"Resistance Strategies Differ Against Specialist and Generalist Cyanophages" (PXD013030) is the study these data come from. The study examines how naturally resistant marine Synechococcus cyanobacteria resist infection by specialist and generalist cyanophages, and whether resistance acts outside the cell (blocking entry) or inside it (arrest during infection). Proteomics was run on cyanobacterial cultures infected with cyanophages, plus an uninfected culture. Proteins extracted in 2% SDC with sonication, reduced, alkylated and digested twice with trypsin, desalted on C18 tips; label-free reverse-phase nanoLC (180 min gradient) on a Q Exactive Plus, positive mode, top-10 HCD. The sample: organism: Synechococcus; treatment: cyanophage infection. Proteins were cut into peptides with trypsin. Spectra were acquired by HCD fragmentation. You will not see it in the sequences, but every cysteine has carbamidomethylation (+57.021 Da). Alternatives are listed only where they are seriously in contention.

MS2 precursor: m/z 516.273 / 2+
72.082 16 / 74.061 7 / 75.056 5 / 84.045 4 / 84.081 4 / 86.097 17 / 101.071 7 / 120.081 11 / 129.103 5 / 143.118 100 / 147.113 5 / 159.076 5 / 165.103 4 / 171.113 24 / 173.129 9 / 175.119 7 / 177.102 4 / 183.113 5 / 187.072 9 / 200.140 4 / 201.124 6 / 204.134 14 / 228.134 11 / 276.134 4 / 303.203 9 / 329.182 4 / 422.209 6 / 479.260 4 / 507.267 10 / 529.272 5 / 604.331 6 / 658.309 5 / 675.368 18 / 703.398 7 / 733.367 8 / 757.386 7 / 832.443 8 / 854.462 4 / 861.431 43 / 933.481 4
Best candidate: GIGEGTDVVGK
Chance of being right: 0.99
Chemical formula: C43H74N12O17 | Monoisotopic mass: 1030.5295 Da | Intensity explained: 71% | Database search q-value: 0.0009 | Neutral mass: 1030.531 Da | Order not fixed by the main ion series: G1-I2, G5-V8
What each peak is:
imm V	72.082
imm T	74.061
imm E-H2O	84.045
imm K-NH3	84.081
imm L/I	86.097
y1-H2O	129.103
a2	143.118
y1	147.113
GT internal	159.076
b2	171.113
GE internal	187.072
a3	200.140
y2	204.134
b3	228.134
y3	303.203
y7-H2O 2+	329.182
precursor-H2O 2+	507.267
y7	675.368
y9	861.431